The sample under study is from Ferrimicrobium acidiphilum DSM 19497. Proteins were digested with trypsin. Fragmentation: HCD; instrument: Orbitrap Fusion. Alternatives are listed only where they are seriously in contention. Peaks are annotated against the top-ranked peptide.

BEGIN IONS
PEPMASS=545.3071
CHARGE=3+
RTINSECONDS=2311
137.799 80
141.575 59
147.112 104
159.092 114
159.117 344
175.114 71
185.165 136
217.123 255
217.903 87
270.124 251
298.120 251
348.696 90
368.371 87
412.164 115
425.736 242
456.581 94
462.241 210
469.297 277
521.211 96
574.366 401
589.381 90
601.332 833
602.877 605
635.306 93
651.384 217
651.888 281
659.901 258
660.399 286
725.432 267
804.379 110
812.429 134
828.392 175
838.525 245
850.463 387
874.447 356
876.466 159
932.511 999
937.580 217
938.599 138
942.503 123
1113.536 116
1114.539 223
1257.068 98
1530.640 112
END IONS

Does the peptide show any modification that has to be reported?
No reportable modification.

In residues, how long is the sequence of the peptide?
14 residues in total.

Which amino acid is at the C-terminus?
Lysine (K)

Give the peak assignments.
147.112: y1 | 725.432: y6 | 838.525: y7 | 937.580: y8 | 469.297: y8 2+ | 574.366: y10 2+ | 602.877: y11 2+ | 659.901: y12 2+ | 651.384: y12-NH3 2+ | 298.120: b2-H2O | 412.164: b3-H2O | 159.092: immonium W | 651.888: y12-NH3 2+ 13C | 660.399: y12 2+ 13C

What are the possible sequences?
EWNGPIVIHVLTQK
Confidence: secure, 99%

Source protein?
1-deoxy-D-xylulose-5-phosphate synthase (dxs, A0A0D8FYS9), residues 273 to 286.

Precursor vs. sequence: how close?
+0.4 ppm, based on a calculated m/z of 545.3069.